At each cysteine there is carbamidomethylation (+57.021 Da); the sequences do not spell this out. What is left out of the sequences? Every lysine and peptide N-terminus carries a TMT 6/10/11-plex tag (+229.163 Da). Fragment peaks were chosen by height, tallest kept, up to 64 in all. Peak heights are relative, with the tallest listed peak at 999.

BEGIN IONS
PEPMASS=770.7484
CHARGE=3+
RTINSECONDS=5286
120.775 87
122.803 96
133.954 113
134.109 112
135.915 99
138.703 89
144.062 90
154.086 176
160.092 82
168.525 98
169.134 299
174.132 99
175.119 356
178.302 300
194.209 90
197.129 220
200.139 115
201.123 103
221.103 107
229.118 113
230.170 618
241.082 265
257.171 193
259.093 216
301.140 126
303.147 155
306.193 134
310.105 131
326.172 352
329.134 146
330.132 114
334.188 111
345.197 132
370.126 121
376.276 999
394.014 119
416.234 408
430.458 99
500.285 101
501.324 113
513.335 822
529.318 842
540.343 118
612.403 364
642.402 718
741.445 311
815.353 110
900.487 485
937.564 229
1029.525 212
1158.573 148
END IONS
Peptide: DALLEEEESQPVEVHK
Estimated probability: 99%
Modifications: only the fixed ones
Formula: C95[13C]8H166N22[15N]2O35
Theoretical neutral mass: 2309.2157 Da
Explained intensity: 69%
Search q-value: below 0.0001
Protein match: Protein phosphatase Slingshot homolog 1 (Ssh1, Q76I79)
Residues: 539-554
Measured neutral mass: 2309.223 Da
Identified fragments: internal PV-CO (169.134), internal PV (197.129), internal VE-CO (201.123), internal VE (229.118), intact tag (230.170), internal EE-H2O (241.082), y2++ (257.171), internal EE (259.093), internal PVE (326.172), b1 (345.197), y1 (376.276), b2 (416.234), a3 (501.324), y2 (513.335), b3 (529.318), y3 (612.403), b4 (642.402), y4 (741.445), b6 (900.487), y6 (937.564), b7 (1029.525), b8 (1158.573)

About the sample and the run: The biological source of the sample is Mus musculus. Sample details: material: spinal cord, Triton X-100 insoluble fraction; extract: 0.5% Triton X-100 insoluble fraction. Cleavage enzyme: trypsin. Run on Orbitrap Fusion Lumos.